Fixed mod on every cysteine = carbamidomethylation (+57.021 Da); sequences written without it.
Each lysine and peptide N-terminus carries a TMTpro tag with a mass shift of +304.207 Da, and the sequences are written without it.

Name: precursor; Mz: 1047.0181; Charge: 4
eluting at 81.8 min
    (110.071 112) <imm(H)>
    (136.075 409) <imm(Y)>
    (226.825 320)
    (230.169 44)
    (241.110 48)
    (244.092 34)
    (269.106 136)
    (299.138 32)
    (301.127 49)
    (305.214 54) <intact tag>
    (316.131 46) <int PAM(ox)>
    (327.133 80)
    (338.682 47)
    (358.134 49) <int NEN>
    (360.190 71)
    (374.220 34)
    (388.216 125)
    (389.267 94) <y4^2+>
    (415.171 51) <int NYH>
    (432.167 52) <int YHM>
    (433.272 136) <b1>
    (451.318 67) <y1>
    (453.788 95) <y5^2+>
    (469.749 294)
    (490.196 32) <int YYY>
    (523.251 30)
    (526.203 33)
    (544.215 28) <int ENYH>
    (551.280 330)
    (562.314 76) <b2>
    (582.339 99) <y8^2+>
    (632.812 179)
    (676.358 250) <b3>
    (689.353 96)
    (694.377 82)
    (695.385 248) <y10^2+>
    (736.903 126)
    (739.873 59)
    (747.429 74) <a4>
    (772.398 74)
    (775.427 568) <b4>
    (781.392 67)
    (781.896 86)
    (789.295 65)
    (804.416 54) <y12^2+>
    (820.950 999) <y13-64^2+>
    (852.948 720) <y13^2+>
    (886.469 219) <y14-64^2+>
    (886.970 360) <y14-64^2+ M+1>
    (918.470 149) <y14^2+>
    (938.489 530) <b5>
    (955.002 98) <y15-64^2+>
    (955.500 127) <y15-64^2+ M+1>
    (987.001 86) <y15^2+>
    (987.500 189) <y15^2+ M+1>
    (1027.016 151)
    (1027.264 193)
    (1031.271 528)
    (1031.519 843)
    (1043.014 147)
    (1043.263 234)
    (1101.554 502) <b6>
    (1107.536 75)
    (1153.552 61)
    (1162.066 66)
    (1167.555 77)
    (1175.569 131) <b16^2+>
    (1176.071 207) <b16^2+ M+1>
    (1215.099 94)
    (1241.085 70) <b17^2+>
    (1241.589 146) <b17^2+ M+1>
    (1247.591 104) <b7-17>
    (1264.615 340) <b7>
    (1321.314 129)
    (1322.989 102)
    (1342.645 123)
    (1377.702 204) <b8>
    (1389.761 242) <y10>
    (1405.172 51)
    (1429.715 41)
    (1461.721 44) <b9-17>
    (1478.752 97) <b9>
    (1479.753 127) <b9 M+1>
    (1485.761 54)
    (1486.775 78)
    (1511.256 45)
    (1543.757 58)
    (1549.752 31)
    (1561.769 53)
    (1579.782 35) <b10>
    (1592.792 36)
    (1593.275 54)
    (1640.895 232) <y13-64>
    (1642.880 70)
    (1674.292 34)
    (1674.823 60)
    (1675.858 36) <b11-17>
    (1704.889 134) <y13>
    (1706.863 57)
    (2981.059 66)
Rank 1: QENVYYYITTLNENYHMPAM(ox)PEGAEEGIRK
Reliability: 0.99
Molecular formula: C173[13C]14H284N42[15N]4O58S2; Calculated monoisotopic mass: 4184.0480 Da; Precursor mass error: -1.1 ppm; Intensity explained: 59%; Cleavages seen: 19 of 29; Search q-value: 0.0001; Residues whose order the peaks leave open: L11-Y15, A19-M20, P21-E22, G23-E25, G27-R29

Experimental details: Digested with trypsin. For these measurements the instrument was Orbitrap Fusion Lumos.